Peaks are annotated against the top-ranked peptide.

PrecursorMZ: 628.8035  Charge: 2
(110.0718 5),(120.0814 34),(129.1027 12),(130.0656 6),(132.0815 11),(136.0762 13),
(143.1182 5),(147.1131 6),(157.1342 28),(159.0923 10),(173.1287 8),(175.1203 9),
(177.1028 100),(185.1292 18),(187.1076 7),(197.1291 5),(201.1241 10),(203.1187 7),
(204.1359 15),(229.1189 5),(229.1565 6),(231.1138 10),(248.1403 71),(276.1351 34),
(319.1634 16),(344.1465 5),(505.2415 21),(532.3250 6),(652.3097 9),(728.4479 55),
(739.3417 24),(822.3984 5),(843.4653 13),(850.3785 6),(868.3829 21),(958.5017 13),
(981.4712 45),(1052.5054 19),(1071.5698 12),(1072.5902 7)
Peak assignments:
- y1, 147.1131
- y2, 204.1359
- y3, 319.1634
- y4, 505.2415
- y5, 652.3097
- y6, 739.3417
- y7, 868.3829
- y8, 981.4712
- y9, 1052.5054
- b2, 276.1351
- y1-H2O, 129.1027
- y2-NH3, 187.1076
- y7-H2O, 850.3785
- a1, 177.1028
- a2, 248.1403
- internal AL-CO, 157.1342
- internal AL, 185.1292
- imm(F), 120.0814
- imm(W), 159.0923
Suggested sequence: (+57.02)-FALESFWDGK
Confidence: fairly confident, 85%
Competing matches: other (doubtful, 15%)
Formula: C60H81N13O17
Theoretical neutral mass: 1255.5873 Da
Bonds covered: 9 of 9
Precursor neutral mass: 1255.592 Da
Residues whose order the peaks leave open: none

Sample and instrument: The sample originates from Arabidopsis thaliana. Conditions of this sample: strain: Col-0; extract: anti-FLAG immunoprecipitation of pupylated proteins. Protease for the digest: trypsin. Acquisition details: instrument Orbitrap Fusion Lumos, fragmentation HCD.